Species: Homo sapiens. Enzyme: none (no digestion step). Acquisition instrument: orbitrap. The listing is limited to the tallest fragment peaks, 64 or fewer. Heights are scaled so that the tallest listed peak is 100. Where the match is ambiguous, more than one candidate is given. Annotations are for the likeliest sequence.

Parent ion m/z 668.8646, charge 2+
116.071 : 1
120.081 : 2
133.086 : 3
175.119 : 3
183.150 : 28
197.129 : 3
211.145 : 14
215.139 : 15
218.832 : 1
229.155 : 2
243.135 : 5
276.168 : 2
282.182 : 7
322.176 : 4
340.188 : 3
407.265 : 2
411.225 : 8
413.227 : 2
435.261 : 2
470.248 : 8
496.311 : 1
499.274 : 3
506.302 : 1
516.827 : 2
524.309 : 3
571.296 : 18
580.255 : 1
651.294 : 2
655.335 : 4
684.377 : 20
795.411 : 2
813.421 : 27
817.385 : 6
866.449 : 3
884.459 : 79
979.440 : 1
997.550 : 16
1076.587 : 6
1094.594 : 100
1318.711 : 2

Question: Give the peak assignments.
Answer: y1+ +R = 175.119 | y2+ +T = 276.168 | y3+ +H = 413.227 | y4+ +G = 470.248 | y5+ +T = 571.296 | y6+ +L = 684.377 | y7+ +E = 813.421 | y8+ +A = 884.459 | y9+ +I = 997.550 | y9++ = 499.274 | y10+ +P = 1094.594 | b2+ +EL = 243.135 | b3+ +P = 340.188 | b5+ +IA = 524.309 | y7-H2O+ = 795.411 | y8-H2O+ = 866.449 | y10-H2O+ = 1076.587 | b3-H2O+ = 322.176 | b4-H2O+ = 435.261 | b5-H2O+ = 506.302 | a2+ = 215.139 | a5+ = 496.311 | int. LP-CO = 183.150 | int. LP = 211.145 | int. PIA = 282.182 | int. PIAE = 411.225

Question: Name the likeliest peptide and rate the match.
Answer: ELPIAELTGHTR
Chance of being right: 99%
Other candidates: none